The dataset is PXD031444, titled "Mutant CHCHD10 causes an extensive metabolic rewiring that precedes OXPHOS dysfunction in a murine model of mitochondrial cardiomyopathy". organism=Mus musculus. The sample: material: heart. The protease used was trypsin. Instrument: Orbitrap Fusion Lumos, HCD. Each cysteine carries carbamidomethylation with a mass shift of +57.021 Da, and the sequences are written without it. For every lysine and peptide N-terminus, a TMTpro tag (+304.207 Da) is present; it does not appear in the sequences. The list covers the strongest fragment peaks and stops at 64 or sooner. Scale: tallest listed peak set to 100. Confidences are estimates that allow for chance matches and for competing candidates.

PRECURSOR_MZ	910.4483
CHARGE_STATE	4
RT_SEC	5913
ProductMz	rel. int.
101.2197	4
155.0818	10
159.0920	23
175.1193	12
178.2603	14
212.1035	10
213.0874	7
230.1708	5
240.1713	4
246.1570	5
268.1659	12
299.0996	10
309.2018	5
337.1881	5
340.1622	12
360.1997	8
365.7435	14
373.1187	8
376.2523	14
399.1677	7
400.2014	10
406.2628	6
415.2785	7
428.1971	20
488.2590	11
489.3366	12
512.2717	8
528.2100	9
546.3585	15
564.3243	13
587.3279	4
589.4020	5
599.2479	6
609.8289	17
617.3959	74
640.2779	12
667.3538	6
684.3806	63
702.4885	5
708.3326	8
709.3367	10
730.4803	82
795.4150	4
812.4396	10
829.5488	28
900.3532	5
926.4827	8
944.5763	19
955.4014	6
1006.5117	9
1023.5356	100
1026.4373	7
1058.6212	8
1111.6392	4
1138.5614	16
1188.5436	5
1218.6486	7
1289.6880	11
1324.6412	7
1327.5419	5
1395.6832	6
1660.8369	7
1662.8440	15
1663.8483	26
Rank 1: ALGALVDNCAPGLCPDWEAWDPNQPVQNAR, probability 90%
Modified residues: only the fixed ones; Monoisotopic mass: 3637.7367 Da; From protein: Filamin-C (Flnc, Q8VHX6); Protein positions: 191-220; Taxon: Mus musculus
Peak annotations: 155.0818 is int(PG); 159.0920 is imm. W; 175.1193 is y1; 212.1035 is int(PN); 213.0874 is int(PD); 246.1570 is y2; 268.1659 is int(PGL); 340.1622 is int(PNQ); 360.1997 is y3; 373.1187 is int(CPD); 376.2523 is b1; 399.1677 is int(PDW); 428.1971 is int(PGLC); 488.2590 is y4; 489.3366 is b2; 512.2717 is y9++; 528.2100 is int(PDWE); 546.3585 is b3; 587.3279 is y5; 589.4020 is a4; 599.2479 is int(PDWEA); 617.3959 is b4; 640.2779 is int(PGLCPD); 667.3538 is y6-NH3; 684.3806 is y6; 702.4885 is a5; 730.4803 is b5; 795.4150 is y7-NH3; 812.4396 is y7; 829.5488 is b6; 926.4827 is y8; 944.5763 is b7; 1006.5117 is y9-NH3; 1023.5356 is y9; 1058.6212 is b8; 1138.5614 is y10; 1218.6486 is b9; 1289.6880 is b10; 1324.6412 is y11; 1395.6832 is y12